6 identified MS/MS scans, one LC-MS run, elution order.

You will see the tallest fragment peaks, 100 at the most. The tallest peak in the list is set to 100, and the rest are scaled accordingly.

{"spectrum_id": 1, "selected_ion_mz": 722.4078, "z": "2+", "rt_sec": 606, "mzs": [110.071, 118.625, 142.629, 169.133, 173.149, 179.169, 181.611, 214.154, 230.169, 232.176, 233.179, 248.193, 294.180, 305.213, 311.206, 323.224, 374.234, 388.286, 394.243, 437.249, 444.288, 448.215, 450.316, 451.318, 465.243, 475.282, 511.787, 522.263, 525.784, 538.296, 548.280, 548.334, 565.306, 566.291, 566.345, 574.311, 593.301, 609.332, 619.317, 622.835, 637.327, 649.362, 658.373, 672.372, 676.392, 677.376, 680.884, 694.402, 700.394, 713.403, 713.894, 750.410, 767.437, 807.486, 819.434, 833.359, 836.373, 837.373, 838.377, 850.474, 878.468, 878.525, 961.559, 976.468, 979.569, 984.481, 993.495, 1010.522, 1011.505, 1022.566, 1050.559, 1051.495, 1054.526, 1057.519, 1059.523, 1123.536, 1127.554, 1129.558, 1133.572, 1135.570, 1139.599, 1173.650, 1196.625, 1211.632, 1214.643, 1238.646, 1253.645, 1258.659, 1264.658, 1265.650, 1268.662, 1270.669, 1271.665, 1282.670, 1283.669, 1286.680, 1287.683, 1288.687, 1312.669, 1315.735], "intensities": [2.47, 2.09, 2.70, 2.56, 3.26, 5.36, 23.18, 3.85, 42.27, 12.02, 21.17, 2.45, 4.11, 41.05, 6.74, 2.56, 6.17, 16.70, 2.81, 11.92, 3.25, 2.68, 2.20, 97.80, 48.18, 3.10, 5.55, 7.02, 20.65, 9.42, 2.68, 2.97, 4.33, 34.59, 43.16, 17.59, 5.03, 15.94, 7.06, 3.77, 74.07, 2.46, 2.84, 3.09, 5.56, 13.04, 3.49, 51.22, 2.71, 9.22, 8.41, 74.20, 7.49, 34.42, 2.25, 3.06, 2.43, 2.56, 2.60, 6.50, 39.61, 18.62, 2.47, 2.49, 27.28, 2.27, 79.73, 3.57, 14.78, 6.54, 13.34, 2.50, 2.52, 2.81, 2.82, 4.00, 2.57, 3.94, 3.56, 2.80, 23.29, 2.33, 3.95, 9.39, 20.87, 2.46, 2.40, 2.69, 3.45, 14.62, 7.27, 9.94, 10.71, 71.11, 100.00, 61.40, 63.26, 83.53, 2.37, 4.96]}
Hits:
1. (+304.21)-C(+57.02)TALQDK(+304.21) (99%)
Error: -2.6 ppm
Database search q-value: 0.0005
Protein match: THO complex subunit 2 (THOC2, Q8NI27)
Organism: Homo sapiens
Precursor neutral mass: 1442.801 Da
Ions assigned:
305.213,intact tag
437.249,a(1)
451.318,y(1)
465.243,b(1)
538.296,a(2)
548.280,b(2)-H2O
548.334,y(2)-H2O
566.291,b(2)
566.345,y(2)
609.332,a(3)
619.317,b(3)-H2O
637.327,b(3)
676.392,y(3)-H2O
677.376,y(3)-NH3
694.402,y(3)
713.403,parent-H2O++
713.894,parent-NH3++
750.410,b(4)
807.486,y(4)
850.474,a(5)
878.468,b(5)
878.525,y(5)
961.559,y(6)-H2O
976.468,b(6)-NH3
979.569,y(6)
993.495,b(6)

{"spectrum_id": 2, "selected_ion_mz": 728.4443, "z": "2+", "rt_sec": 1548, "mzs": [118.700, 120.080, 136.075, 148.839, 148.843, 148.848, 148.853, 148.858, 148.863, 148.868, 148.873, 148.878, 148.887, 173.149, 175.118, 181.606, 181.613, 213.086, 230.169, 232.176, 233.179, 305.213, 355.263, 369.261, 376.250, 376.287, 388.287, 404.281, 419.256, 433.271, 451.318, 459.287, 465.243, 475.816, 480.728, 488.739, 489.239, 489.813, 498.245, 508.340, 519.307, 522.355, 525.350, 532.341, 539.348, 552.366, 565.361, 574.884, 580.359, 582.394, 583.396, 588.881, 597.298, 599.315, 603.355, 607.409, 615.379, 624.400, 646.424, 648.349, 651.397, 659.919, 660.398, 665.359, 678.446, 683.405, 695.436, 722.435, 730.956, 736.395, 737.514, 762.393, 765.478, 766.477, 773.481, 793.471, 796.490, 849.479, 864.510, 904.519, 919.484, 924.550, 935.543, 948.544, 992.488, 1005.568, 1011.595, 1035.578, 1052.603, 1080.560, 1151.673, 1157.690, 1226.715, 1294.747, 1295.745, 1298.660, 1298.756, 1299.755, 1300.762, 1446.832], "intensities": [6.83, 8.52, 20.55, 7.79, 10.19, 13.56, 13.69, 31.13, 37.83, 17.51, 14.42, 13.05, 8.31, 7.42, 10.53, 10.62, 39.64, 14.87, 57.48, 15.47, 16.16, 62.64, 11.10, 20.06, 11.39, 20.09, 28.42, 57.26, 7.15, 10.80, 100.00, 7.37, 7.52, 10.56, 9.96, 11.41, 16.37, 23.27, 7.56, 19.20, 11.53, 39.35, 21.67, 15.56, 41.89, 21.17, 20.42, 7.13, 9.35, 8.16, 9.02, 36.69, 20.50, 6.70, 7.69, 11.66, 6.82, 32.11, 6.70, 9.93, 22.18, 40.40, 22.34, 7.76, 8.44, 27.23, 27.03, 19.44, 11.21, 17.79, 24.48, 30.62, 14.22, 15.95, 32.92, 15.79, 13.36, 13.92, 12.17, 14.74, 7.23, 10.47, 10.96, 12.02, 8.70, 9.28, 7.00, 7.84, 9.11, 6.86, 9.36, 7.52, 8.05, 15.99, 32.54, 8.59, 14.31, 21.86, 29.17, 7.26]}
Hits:
1. (+304.21)-VQQLMTK(+304.21) (99%)
Error: -2.4 ppm
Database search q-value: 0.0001
Protein match: Eukaryotic translation initiation factor 4 gamma 3 (EIF4G3, O43432)
Organism: Homo sapiens
Precursor neutral mass: 1454.874 Da
Ions assigned:
305.213,intact tag
376.287,a(1)
404.281,b(1)
451.318,y(1)
532.341,b(2)
552.366,y(2)
660.398,b(3)
683.405,y(3)
773.481,b(4)
796.490,y(4)
904.519,b(5)
924.550,y(5)
1005.568,b(6)
1035.578,y(6)-NH3
1052.603,y(6)
Another precursor seems to contribute: (+304.21)-VDENMTASTYSLNK(+304.21), 3+, precursor 727.71. Ions: b(2) 519.307, y(2) 565.361, b(3) 648.349, y(3) 678.446, b(4) 762.393, y(4) 765.478

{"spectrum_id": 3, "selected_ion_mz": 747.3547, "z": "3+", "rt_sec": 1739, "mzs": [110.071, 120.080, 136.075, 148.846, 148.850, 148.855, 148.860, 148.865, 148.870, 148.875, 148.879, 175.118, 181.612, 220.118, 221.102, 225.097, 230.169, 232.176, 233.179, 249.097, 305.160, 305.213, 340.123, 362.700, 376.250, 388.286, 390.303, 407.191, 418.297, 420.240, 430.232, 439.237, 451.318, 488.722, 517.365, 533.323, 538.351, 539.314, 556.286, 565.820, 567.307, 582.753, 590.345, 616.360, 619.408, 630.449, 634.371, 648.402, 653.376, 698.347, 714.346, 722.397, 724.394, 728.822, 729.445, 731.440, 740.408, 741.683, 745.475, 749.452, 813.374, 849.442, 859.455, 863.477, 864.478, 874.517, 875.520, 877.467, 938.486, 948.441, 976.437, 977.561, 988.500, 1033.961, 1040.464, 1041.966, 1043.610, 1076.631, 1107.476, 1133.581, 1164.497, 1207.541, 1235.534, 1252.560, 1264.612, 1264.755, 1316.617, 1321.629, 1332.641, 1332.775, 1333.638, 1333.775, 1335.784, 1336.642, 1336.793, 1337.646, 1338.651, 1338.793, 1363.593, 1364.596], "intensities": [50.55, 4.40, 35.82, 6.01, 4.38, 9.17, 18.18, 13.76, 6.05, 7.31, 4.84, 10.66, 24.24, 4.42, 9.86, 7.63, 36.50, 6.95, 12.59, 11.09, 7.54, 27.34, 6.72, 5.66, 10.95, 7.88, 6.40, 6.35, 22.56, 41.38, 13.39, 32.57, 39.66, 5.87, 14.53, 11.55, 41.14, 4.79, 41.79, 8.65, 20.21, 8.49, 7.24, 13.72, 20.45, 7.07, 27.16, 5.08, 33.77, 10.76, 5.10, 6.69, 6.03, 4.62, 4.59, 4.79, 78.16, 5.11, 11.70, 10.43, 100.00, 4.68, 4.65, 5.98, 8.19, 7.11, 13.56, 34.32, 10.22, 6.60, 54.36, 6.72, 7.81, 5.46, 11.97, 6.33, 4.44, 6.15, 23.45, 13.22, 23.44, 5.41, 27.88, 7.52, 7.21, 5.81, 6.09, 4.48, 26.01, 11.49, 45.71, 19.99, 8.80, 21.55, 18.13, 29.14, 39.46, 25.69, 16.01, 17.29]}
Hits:
1. (+304.21)-DFMDYMGAQHSDSK(+304.21) (99%)
Error: -5.0 ppm
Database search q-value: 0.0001
Protein match: Ribosomal oxygenase 1 (RIOX1, Q9H6W3)
Organism: Homo sapiens
Precursor neutral mass: 2239.042 Da
Ions assigned:
110.071,immonium H
120.080,immonium F
136.075,immonium Y
225.097,internal-HS
305.213,intact tag
340.123,internal-HSD
420.240,b(1)
430.232,y(5)-H2O++
439.237,y(5)++
451.318,y(1)
538.351,y(2)
539.314,a(2)
567.307,b(2)
653.376,y(3)
698.347,b(3)
714.346,y(10)++
722.397,y(4)-H2O
740.408,y(4)
741.683,parent-NH3+++
813.374,b(4)
859.455,y(5)-H2O
877.467,y(5)
948.441,a(5)
976.437,b(5)
988.500,y(6)-NH3
1107.476,b(6)
1133.581,y(8)
1164.497,b(7)
1207.541,a(8)
1235.534,b(8)
1264.612,y(9)
1363.593,b(9)
1364.596,b(9) M+1

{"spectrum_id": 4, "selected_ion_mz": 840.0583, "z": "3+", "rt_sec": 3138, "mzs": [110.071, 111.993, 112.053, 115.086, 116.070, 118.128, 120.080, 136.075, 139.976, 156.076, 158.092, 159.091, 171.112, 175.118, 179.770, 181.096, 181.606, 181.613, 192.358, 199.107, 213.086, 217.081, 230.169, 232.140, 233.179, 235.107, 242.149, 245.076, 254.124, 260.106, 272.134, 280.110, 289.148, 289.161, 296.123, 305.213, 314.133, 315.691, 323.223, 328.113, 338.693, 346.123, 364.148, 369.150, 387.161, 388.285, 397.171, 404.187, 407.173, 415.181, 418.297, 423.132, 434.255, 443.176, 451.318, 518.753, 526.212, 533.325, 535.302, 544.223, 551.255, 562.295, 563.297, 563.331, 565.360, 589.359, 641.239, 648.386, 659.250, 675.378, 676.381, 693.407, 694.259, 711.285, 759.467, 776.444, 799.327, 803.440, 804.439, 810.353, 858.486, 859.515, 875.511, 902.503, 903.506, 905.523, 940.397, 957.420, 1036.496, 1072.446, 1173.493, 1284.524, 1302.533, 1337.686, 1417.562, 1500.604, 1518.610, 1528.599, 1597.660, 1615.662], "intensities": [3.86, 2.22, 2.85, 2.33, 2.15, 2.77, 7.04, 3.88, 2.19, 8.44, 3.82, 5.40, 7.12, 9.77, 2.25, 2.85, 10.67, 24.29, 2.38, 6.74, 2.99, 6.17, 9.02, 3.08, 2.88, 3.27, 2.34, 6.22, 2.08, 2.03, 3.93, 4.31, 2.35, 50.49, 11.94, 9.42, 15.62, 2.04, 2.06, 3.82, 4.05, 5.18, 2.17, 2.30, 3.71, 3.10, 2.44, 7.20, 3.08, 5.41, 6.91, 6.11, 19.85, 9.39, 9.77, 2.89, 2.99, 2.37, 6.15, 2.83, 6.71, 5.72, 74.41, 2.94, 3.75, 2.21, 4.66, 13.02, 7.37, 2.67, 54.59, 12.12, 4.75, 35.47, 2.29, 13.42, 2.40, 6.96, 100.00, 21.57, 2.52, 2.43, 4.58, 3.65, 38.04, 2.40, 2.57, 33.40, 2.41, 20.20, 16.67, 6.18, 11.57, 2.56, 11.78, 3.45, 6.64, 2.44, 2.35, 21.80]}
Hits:
1. (+304.21)-EELQVPTDETDFVC(+57.02)FDGGR (99%)
Error: -4.9 ppm
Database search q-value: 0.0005
Protein match: Transport and Golgi organization protein 1 homolog (MIA3, Q5JRA6)
Organism: Homo sapiens
Precursor neutral mass: 2517.153 Da
Ions assigned:
120.080,immonium F
158.092,y(1)-NH3
171.112,internal-PT-CO
175.118,y(1)
181.096,internal-PT-H2O
199.107,internal-PT
217.081,internal-TD
232.140,y(2)
242.149,internal-LQ
245.076,internal-DE
260.106,internal-VC(+57.02)
272.134,y(3)-NH3
289.161,y(3)
296.123,internal-PTD-H2O
305.213,intact tag
314.133,internal-PTD
328.113,internal-TDE-H2O
346.123,internal-TDE
364.148,internal-TDF
387.161,y(4)-NH3
397.171,y(7)-NH3++
404.187,y(4)
407.173,internal-FVC(+57.02)
423.132,internal-C(+57.02)FD
434.255,b(1)
443.176,internal-PTDE
535.302,a(2)
544.223,internal-PTDET
551.255,y(5)
563.297,b(2)
648.386,a(3)
659.250,internal-PTDETD
676.381,b(3)
694.259,y(6)-NH3
711.285,y(6)
776.444,a(4)
799.327,y(14)-H2O++
804.439,b(4)
810.353,y(7)
875.511,a(5)
903.506,b(5)
940.397,y(8)-NH3
957.420,y(8)
1072.446,y(9)
1173.493,y(10)
1284.524,y(11)-H2O
1302.533,y(11)
1417.562,y(12)
1500.604,y(13)-H2O
1518.610,y(13)
1597.660,y(14)-H2O
1615.662,y(14)

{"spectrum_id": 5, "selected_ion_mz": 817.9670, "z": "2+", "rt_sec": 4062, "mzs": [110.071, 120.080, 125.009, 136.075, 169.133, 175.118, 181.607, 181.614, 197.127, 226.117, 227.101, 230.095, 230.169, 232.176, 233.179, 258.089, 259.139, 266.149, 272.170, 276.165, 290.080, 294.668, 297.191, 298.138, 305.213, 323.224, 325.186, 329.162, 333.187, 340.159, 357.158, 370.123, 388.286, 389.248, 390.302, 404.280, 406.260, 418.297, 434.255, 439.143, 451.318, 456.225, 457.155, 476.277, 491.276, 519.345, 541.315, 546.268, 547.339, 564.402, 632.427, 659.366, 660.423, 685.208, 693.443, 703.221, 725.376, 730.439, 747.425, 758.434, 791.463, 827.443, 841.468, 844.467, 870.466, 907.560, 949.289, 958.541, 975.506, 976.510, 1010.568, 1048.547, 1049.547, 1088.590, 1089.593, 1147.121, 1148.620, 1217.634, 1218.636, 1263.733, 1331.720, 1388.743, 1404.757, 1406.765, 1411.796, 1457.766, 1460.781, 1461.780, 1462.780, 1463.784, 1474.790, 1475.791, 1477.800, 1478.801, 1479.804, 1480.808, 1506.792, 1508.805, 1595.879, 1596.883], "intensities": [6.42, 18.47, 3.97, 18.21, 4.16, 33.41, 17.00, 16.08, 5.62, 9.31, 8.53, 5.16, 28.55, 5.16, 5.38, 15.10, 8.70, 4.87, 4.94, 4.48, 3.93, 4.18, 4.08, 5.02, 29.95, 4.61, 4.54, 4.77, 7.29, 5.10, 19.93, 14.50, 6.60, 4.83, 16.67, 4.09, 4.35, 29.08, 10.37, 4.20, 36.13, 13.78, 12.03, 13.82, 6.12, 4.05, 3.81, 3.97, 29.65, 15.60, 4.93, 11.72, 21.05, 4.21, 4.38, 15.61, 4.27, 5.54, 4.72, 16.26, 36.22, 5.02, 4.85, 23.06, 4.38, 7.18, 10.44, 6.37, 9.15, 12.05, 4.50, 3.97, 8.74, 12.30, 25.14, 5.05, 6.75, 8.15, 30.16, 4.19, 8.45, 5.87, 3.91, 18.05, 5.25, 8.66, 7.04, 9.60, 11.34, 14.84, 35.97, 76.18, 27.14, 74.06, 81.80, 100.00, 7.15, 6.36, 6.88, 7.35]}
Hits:
1. (+304.21)-LELMPC(+57.02)VVLTR (99%)
Error: -1.6 ppm
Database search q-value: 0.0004
Protein match: Msx2-interacting protein (SPEN, Q96T58)
Organism: Homo sapiens
Precursor neutral mass: 1633.919 Da
Ions assigned:
175.118,y(1)
259.139,y(2)-NH3
276.165,y(2)
305.213,intact tag
389.248,y(3)
390.302,a(1)
418.297,b(1)
519.345,a(2)
547.339,b(2)
632.427,a(3)
660.423,b(3)
791.463,b(4)
827.443,y(7)-NH3
844.467,y(7)
975.506,y(8)
1048.547,b(6)
1088.590,y(9)
1217.634,y(10)

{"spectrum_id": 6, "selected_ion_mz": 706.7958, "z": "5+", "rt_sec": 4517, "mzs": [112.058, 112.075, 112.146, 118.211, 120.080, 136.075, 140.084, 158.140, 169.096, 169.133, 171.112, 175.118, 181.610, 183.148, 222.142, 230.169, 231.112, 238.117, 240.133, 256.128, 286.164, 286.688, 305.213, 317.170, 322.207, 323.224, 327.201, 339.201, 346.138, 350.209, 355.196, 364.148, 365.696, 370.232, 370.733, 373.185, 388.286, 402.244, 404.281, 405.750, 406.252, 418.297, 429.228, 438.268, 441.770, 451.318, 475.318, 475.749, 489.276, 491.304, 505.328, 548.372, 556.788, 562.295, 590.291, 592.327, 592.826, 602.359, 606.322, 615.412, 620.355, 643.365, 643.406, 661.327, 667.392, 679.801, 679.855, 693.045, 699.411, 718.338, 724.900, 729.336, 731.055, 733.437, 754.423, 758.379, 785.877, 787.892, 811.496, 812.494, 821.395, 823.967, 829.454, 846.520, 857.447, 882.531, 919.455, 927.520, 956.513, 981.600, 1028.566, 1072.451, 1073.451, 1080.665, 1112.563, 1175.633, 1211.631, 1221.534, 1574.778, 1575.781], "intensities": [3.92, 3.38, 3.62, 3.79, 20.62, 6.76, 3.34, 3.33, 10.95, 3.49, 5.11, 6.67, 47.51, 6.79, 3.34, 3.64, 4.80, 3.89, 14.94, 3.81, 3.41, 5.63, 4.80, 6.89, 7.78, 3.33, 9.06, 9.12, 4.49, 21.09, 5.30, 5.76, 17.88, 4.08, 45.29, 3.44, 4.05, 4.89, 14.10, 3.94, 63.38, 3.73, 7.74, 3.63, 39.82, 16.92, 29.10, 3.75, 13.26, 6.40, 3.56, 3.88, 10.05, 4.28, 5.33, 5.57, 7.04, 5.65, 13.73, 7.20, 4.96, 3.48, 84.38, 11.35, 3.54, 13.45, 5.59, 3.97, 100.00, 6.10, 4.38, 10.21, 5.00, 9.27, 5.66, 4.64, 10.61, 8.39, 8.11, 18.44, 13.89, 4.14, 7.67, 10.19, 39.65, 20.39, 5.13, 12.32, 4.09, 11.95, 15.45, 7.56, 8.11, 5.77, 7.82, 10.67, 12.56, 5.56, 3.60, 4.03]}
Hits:
1. (+304.21)-VAPAPAAVVPPTGPGM(+15.99)APVPTGVFTDIPISNIR (98%)
Error: +2.5 ppm
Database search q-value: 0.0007
Protein match: Dihydrolipoyllysine-residue acetyltransferase component of pyruvate dehydrogenase complex, mitochondrial (DLAT, P10515)
Organism: Homo sapiens
Precursor neutral mass: 3528.943 Da
Ions assigned:
120.080,immonium F
175.118,y(1)
238.117,internal-PTG-H2O
240.133,internal-APA
256.128,internal-PTG
305.213,intact tag
339.201,internal-PAAV
346.138,internal-FTD-H2O
350.209,y(6)++
355.196,internal-VPTG
364.148,internal-FTD
402.244,y(3)
404.281,b(1)
438.268,internal-PAAVV
475.318,b(2)
489.276,y(4)
602.359,y(5)
615.412,a(4)
643.406,b(4)
699.411,y(6)
811.496,b(6)
812.494,y(7)
882.531,b(7)
927.520,y(8)
981.600,b(8)
1028.566,y(9)
1080.665,b(9)
1175.633,y(10)
Another precursor seems to contribute: (+304.21)-DSLILPFQFSSEK(+304.21), 3+, precursor 707.07. Ions: y(1) 451.318, b(3) 620.355, y(3) 667.392, b(4) 733.437, y(4) 754.423, b(5) 846.520

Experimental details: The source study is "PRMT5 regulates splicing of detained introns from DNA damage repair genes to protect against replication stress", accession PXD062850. The sample under study is from Homo sapiens. Experimental condition: material: Merkel cell carcinoma cells. For digestion, trypsin was used. MS/MS on Orbitrap Eclipse, fragmentation by HCD.